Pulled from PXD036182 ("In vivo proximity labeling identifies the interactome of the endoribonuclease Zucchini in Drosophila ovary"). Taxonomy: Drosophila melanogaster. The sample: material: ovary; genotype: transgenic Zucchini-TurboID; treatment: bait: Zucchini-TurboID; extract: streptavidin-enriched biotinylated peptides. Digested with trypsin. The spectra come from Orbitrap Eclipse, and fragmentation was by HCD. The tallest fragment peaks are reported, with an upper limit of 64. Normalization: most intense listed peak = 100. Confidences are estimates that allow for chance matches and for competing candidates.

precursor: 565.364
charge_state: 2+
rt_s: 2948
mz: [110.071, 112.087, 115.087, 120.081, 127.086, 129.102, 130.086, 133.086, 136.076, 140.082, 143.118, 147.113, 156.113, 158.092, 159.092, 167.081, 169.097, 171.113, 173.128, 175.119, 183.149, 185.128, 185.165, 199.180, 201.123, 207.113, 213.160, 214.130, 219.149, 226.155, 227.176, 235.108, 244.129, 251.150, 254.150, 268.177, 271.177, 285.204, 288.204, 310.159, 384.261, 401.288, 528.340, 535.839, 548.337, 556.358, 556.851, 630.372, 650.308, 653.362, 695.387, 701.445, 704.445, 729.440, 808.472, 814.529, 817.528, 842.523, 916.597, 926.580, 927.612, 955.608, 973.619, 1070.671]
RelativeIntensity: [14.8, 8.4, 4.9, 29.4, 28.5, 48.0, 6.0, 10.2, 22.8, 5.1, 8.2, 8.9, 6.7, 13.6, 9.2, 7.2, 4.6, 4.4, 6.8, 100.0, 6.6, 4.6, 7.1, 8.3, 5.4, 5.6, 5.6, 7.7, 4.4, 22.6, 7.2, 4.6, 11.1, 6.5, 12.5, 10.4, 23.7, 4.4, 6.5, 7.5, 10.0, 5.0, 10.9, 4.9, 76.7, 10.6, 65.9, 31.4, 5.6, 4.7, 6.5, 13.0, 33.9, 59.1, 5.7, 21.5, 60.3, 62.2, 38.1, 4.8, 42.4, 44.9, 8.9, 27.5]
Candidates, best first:
1) [Carbamidomethyl]-RVLGFVLLR	fairly high
Modified residues: carbamidomethylation on the N-terminus
Monoisotopic mass: 1128.7131 Da
Explained intensity: 62%
Backbone bonds with an ion: 7 of 8
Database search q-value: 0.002
Species: Drosophila melanogaster
Observed mass: 1128.713 Da
Ion assignments: 175.119 = y1 | 288.204 = y2 | 401.288 = y3 | 704.445 = y6 | 817.528 = y7 | 916.597 = y8 | 214.130 = b1 | 630.372 = b5 | 729.440 = b6 | 842.523 = b7 | 955.608 = b8 | 158.092 = y1-NH3 | 271.177 = y2-NH3 | 384.261 = y3-NH3 | 285.204 = a2 | 701.445 = a6 | 814.529 = a7 | 927.612 = a8 | 556.358 = prec-H2O 2+ | 556.851 = prec-NH3 2+ | 143.118 = int LG-CO | 171.113 = int LG | 185.165 = int VL-CO | 199.180 = int LL-CO | 213.160 = int VL | 227.176 = int LL | 112.087 = immonium R-NH3 | 120.081 = immonium F